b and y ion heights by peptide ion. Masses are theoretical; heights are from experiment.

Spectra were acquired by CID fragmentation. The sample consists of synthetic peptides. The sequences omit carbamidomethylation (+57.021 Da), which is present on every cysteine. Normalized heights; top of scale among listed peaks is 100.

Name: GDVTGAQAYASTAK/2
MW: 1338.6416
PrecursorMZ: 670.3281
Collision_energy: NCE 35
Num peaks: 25
272.124 7 b3
319.198 14 y3
356.187 9 y7++
373.172 26 b4
406.230 35 y4
430.193 9 b5
477.267 33 y5
484.246 2 y10++
501.230 28 b6
534.770 100 y11++
584.304 37 y12++
629.289 35 b7
640.330 58 y6
641.817 23 y13++
700.326 30 b8
711.367 56 y7
839.426 70 y8
863.389 33 b9
910.463 30 y9
934.427 35 b10
967.484 93 y10
1021.458 16 b11
1068.532 37 y11
1122.506 5 b12
1193.543 7 b13

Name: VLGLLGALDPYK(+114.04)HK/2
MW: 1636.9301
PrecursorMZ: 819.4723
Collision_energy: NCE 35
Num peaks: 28
270.181 5 b3
284.172 8 y2
383.265 10 b4
496.349 8 b5
507.772 1 y7++
526.310 6 y3
543.291 1 y8++
553.371 3 b6
571.801 3 y9++
624.408 16 b7
628.343 15 y10++
684.885 4 y11++
689.373 4 y4
713.396 30 y12++
737.492 11 b8
746.420 5 b13++
769.938 8 y13++
786.426 100 y5
852.519 22 b9
901.453 30 y6
1014.537 23 y7
1085.574 12 y8
1112.635 1 b11
1142.595 52 y9
1255.679 14 y10
1354.773 5 b12
1425.785 2 y12
1491.832 1 b13

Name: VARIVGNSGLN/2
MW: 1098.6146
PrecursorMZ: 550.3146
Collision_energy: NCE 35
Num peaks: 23
171.113 1 b2
246.145 6 y2
298.698 3 b6++
303.166 7 y3
327.214 9 b3
390.198 13 y4
399.235 4 b8++
427.746 14 b9++
440.298 15 b4
465.262 6 y9++
484.288 100 b10++
500.780 5 y10++
504.241 11 y5
539.366 31 b5
561.263 21 y6
596.388 7 b6
660.331 12 y7
710.431 19 b7
773.415 8 y8
797.463 16 b8
854.484 30 b9
929.516 3 y9
967.568 70 b10

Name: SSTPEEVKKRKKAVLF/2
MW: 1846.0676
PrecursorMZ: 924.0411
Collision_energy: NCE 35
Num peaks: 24
577.371 5 y5
608.916 1 y10++
631.257 1 b6
635.859 2 b11++
673.438 6 y11++
699.907 18 b12++
705.466 6 y6
735.425 9 b13++
784.960 61 b14++
786.485 21 y13++
837.009 7 y14++
841.502 100 b15++
858.420 1 b8
861.567 8 y7
880.525 1 y15++
986.515 3 b9
989.662 9 y8
1117.757 8 y9
1142.616 3 b10
1216.825 6 y10
1270.711 7 b11
1345.868 2 y11
1398.806 3 b12
1571.963 2 y13

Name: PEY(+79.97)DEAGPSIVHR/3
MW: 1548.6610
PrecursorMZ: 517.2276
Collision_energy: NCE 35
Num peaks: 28
156.593 5 y2++
175.119 24 y1
206.127 3 y3++
227.103 15 b2
262.669 12 y4++
306.185 2 y5++
312.178 18 y2
354.711 100 y6++
383.222 51 y7++
411.246 79 y3
418.741 19 y8++
470.132 16 b3
483.262 19 y9++
524.330 29 y4
540.775 6 y10++
585.159 25 b4
611.362 45 y5
662.290 45 y11++
688.282 46 b12++
708.415 30 y6
714.202 39 b5
726.811 9 y12++
765.437 12 y7
785.239 26 b6
836.474 5 y8
842.260 39 b7
1026.345 3 b9
1238.498 1 b11

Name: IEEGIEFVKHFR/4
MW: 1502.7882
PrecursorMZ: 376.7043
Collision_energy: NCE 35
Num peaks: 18
230.127 3 y3++
243.134 39 b2
278.498 31 y6+++
294.174 8 y4++
322.187 22 y2
343.708 22 y5++
359.206 8 y8+++
394.877 8 b10+++
417.243 100 y6++
421.228 14 y10+++
429.198 39 b4
464.242 14 y11+++
481.764 100 y7++
538.306 3 y8++
542.282 22 b5
566.817 25 y9++
587.341 3 y4
671.325 3 b6

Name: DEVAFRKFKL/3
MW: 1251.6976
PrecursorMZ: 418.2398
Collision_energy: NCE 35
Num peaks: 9
132.102 1 y1
245.077 12 b2
344.145 2 b3
407.265 5 y3
455.287 20 y7++
497.261 2 b8++
504.821 100 y8++
561.309 5 b9++
569.343 3 y9++

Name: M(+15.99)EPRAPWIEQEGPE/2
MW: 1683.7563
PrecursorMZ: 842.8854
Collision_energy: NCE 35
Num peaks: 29
245.113 10 y2
277.085 3 b2
302.135 19 y3
431.177 15 y4
442.708 2 b7++
499.250 3 b8++
530.239 12 b4
559.236 21 y5
563.771 3 b9++
601.276 36 b5
627.800 5 b10++
656.320 4 y11++
688.278 32 y6
692.322 23 b11++
698.329 6 b6
704.846 100 y12++
720.832 25 b12++
769.368 24 y13++
801.362 31 y7
884.408 32 b7
987.442 4 y8
997.492 98 b8
1084.495 46 y9
1126.535 58 b9
1155.532 49 y10
1254.594 41 b10
1383.636 61 b11
1408.686 18 y12
1440.658 55 b12

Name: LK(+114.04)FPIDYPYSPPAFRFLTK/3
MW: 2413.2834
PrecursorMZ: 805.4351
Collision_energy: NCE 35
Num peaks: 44
356.229 16 b2
357.221 2 b5++
414.734 1 b6++
441.763 1 y7++
490.290 3 y8++
496.266 2 b7++
503.298 32 b3
508.313 2 y4
538.816 18 y9++
544.792 2 b8++
582.332 8 y10++
600.350 2 b4
626.324 3 b9++
663.864 1 y11++
664.414 3 y5
669.840 3 b10++
712.390 17 y12++
713.434 6 b5
718.366 4 b11++
766.893 3 b12++
793.922 34 y13++
811.482 2 y6
828.461 17 b6
851.435 13 y14++
875.946 1 b14++
882.520 2 y7
907.977 3 y15++
953.996 3 b15++
956.504 46 y16++
979.572 6 y8
991.525 10 b7
1027.530 2 b16++
1030.038 100 y17++
1076.625 16 y9
1084.072 6 b17++
1088.578 1 b8
1134.596 2 b18++
1151.107 2 y18++
1163.657 6 y10
1251.641 2 b9
1326.720 2 y11
1338.673 4 b10
1423.773 4 y12
1586.837 2 y13

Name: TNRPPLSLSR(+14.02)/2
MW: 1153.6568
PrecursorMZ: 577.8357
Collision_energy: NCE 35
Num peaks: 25
189.135 7 y1
216.098 3 b2
276.167 4 y2
283.656 1 b5++
295.187 2 y5++
343.713 7 y6++
372.199 34 b3
383.714 1 b7++
389.251 3 y3
392.240 13 y7++
440.256 2 b8++
469.252 2 b4
470.290 8 y8++
476.283 11 y4
483.772 2 b9++
527.312 6 y9++
566.305 4 b5
589.367 2 y5
679.389 6 b6
686.420 8 y6
766.421 4 b7
783.472 100 y7
879.505 9 b8
939.573 1 y8
966.537 14 b9